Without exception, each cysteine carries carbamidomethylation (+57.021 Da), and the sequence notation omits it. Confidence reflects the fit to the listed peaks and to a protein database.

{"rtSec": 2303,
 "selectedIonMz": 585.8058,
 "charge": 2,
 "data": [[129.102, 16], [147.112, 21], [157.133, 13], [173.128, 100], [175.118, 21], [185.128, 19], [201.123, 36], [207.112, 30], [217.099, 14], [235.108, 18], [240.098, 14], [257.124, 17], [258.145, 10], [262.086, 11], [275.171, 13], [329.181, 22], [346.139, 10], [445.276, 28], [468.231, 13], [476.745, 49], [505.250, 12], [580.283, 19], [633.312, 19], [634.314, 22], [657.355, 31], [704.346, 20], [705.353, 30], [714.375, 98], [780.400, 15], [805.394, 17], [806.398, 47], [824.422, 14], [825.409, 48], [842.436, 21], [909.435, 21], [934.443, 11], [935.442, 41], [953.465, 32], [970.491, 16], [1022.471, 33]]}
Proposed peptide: SLQQGPDGLQK
Estimated confidence: high, 99%
Modified residues: none | Chemical formula: C49H83N15O18 | Precursor mass error: -6.0 ppm | Matched intensity: 55% | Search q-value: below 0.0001 | Precursor neutral mass: 1169.597 Da | Order taken from the database: S1-L2, P6-D7, G8-L9
Labelled peaks: 129.102 -> y1-H2O, 147.112 -> y1, 173.128 -> a2, 201.123 -> b2, 257.124 -> int(QQ), 258.145 -> y2-NH3, 275.171 -> y2, 329.181 -> b3, 445.276 -> y4, 476.745 -> y9-H2O^2, 657.355 -> y6, 714.375 -> y7, 824.422 -> y8-H2O, 825.409 -> y8-NH3, 842.436 -> y8, 953.465 -> y9-NH3, 970.491 -> y9
Likely co-fragmented peptide: FSETAQQAMR (2+), giving 175.118 -> y1, 235.108 -> b2, 633.312 -> y5, 704.346 -> y6, 805.394 -> y7, 934.443 -> y8

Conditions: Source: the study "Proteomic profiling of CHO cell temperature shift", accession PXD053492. Species of origin: Cricetulus griseus. Recorded for this sample: strain: CHO-K1 (monoclonal antibody producing); material: cells; medium: SFM-II; treatment: temperature shift to 31 °C. The digest was prepared with trypsin. Acquired on Orbitrap Eclipse with HCD.